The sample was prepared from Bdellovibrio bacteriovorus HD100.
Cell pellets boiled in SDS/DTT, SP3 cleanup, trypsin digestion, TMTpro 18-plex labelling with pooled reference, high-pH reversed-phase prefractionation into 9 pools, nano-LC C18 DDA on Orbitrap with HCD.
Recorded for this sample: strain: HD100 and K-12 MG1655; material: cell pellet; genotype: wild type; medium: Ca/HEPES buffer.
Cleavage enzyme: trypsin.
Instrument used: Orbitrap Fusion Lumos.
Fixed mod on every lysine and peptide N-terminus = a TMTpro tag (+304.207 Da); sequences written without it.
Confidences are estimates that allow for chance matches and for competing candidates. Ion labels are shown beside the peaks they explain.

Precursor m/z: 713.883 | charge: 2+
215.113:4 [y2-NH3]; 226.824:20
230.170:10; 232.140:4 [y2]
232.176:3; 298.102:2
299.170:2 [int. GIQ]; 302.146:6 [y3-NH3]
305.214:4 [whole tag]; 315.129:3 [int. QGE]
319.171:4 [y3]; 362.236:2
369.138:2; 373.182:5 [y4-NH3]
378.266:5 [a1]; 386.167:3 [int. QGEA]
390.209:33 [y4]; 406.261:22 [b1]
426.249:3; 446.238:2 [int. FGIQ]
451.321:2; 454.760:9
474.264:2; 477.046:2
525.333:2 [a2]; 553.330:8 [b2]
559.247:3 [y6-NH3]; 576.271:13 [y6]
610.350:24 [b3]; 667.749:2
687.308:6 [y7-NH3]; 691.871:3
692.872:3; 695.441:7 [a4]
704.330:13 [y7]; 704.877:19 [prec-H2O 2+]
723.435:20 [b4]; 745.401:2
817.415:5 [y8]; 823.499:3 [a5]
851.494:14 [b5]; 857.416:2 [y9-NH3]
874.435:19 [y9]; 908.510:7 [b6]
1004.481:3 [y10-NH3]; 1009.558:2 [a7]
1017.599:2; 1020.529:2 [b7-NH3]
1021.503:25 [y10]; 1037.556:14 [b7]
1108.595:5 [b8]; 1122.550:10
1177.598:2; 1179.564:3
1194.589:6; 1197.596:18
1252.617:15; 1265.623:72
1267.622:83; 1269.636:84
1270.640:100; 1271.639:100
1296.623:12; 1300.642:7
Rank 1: TFGIQGEASGR [99%]
Mods: only the fixed ones; Monoisotopic mass: 1425.7537 Da; Bonds covered: 9 of 10; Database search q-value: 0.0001; Taxon: Bdellovibrio bacteriovorus; Measured neutral mass: 1425.751 Da; Residues whose order the peaks leave open: G10-R11